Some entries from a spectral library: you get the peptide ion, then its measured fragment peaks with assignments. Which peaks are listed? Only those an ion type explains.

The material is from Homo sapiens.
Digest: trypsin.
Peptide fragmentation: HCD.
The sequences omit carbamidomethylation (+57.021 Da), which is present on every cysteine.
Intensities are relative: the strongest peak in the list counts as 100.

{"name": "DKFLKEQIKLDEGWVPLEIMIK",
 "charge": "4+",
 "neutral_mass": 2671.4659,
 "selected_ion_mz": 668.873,
 "mz": [104.05, 120.08, 129.10, 130.09, 147.11, 159.09, 183.15, 201.12, 211.14, 215.14, 226.12, 229.12, 242.19, 243.13, 244.13, 245.08, 260.20, 302.10, 340.19, 356.22, 357.21, 373.19, 374.17, 389.26, 391.20, 391.24, 422.25, 453.27, 487.26, 504.33, 556.31, 584.31, 633.37, 697.40, 743.40, 746.45, 761.42, 772.92, 843.50, 865.96, 889.48, 1002.56],
 "h": [5, 27, 100, 15, 24, 71, 44, 6, 30, 7, 28, 7, 11, 20, 21, 6, 15, 6, 65, 9, 6, 14, 13, 5, 19, 17, 42, 46, 10, 10, 8, 35, 28, 10, 9, 25, 5, 6, 95, 6, 8, 12],
 "annotation": ["M immonium", "F immonium", "y1-H2O", "y1-NH3", "y1", "W immonium", "internal PL-CO", "internal LD-CO", "internal PL", "internal LE-CO", "b2-H2O", "internal LD", "y2-H2O", "internal LE", "b2", "internal DE", "y2", "internal DEG", "internal PLE", "internal LEI", "internal KLD", "b3-H2O", "b3-NH3", "internal KFL", "b3", "y3", "y7^2+", "internal PLEI", "b4-NH3", "y4", "y9-NH3^2+", "internal PLEIM", "y5", "internal PLEIMI", "b6-H2O", "y6", "b6", "b13^2+", "y7", "b14^2+", "b7", "b8"]}
P(correct): 99%

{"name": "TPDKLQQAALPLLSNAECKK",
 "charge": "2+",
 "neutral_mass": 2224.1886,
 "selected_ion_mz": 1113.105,
 "mz": [129.10, 171.11, 199.11, 244.13, 275.21, 289.13, 314.14, 341.18, 424.22, 435.24, 442.23, 454.27, 525.30, 527.32, 537.30, 546.27, 555.31, 564.28, 582.33, 596.34, 635.32, 683.37, 710.39, 749.36, 811.43, 836.39, 864.46, 882.47, 949.47, 953.51, 956.54, 1048.58, 1049.57, 1066.59, 1104.10, 1104.60, 1141.61, 1142.59, 1159.61, 1272.70, 1343.73, 1389.81, 1414.77, 1525.82, 1542.83, 1653.86, 1670.88, 1671.90, 1783.97],
 "h": [18, 11, 9, 7, 7, 9, 11, 17, 5, 23, 33, 4, 4, 8, 24, 5, 37, 10, 5, 5, 12, 18, 4, 13, 12, 23, 4, 10, 12, 14, 6, 5, 8, 30, 4, 8, 5, 11, 100, 18, 28, 5, 27, 14, 15, 14, 9, 11, 9],
 "annotation": ["y1-H2O", "a2", "b2", "internal DK", "y2", "internal CK", "b3", "internal PDK", "b4-H2O", "y3", "b4", "internal PDKL", "internal PLLSN", "a5", "b5-H2O", "y4-H2O", "b5", "y4", "b11^2+", "internal PLLSNA", "y5", "b6", "internal PDKLQQ", "y6", "b7", "y7", "b8-H2O", "b8", "y8", "b9", "y17^2+", "b10-H2O", "b10-NH3", "b10", "parent-H2O^2+", "parent-NH3^2+", "y10-H2O", "y10-NH3", "y10", "y11", "y12", "b13", "y13", "y14-NH3", "y14", "y15-NH3", "y15", "y15 iso1", "y16"]}
P(correct): 99%